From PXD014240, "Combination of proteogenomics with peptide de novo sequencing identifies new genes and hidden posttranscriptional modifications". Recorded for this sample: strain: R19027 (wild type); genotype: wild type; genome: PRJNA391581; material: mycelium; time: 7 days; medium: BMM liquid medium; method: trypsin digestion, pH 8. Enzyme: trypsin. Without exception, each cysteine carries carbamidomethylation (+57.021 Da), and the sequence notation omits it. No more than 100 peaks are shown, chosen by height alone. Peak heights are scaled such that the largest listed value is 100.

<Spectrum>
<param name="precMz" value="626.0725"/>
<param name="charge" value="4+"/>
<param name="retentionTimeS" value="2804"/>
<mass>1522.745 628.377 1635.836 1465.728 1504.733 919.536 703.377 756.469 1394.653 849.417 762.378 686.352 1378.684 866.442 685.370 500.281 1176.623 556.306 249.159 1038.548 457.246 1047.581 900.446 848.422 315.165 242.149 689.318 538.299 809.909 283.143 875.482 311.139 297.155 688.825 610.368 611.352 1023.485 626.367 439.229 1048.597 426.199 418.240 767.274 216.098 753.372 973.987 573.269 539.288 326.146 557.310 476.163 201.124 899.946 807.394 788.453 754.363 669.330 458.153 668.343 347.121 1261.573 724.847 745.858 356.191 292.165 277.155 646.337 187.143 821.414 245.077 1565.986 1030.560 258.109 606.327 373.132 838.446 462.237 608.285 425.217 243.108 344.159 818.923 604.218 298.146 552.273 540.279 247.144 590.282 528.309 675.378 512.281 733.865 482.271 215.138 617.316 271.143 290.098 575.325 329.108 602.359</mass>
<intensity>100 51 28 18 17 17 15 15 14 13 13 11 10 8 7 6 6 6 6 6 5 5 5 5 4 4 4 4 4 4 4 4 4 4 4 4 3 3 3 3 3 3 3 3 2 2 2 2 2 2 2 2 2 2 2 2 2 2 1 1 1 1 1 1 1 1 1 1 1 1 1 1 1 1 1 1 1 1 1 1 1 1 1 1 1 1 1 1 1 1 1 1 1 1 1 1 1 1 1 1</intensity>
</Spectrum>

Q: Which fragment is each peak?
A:
418.240	y(3)
628.377	y(5)
756.469	y(6)
919.536	y(7)
1047.581	y(8)
1176.623	y(9)
646.337	y(10)^2
1378.684	y(11)
1465.728	y(12)
1522.745	y(13)
1635.836	y(14)
899.946	y(15)^2
242.149	b(2)
356.191	b(3)
457.246	b(4)
556.306	b(5)
703.377	b(6)
866.442	b(7)
610.368	y(5)-H2O
611.352	y(5)-NH3
1030.560	y(8)-NH3
724.847	y(12)-NH3^2
1504.733	y(13)-H2O
753.372	y(13)-NH3^2
809.909	y(14)-NH3^2
439.229	b(4)-H2O
538.299	b(5)-H2O
539.288	b(5)-NH3
685.370	b(6)-H2O
686.352	b(6)-NH3
848.422	b(7)-H2O
849.417	b(7)-NH3
528.309	a(5)
675.378	a(6)
838.446	a(7)
201.124	int(TV)
216.098	int(NT)
243.108	int(QN)
245.077	int(DE)
247.144	int(VF)
249.159	int(YL-CO)
258.109	int(EQ)
277.155	int(YL)
283.143	int(FY-CO)
290.098	int(SSD)
292.165	int(YK)
297.155	int(NTV-H2O)
311.139	int(FY)
315.165	int(NTV)
347.121	int(GSSD)
373.132	int(DEQ)
462.237	int(NTVF)
482.271	int(PIRD)
557.310	b(5) 13C

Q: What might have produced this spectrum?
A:
1. LQNTVFYLGSSDEQYKPIRDK (confidence 99%)

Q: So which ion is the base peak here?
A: At m/z 1522.745: y(13), corresponding to the last 13 residues (GSSDEQYKPIRDK), charge 1+.

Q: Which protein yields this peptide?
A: Fucose-specific lectin (SMACR_08704, A0A8S8ZP26), residues 302 to 322.

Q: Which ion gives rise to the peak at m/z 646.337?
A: At m/z 646.337: y(10)^2, corresponding to the last 10 residues (DEQYKPIRDK), charge 2+.

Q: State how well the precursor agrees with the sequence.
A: Theoretical m/z 626.0722; mass error +0.4 ppm.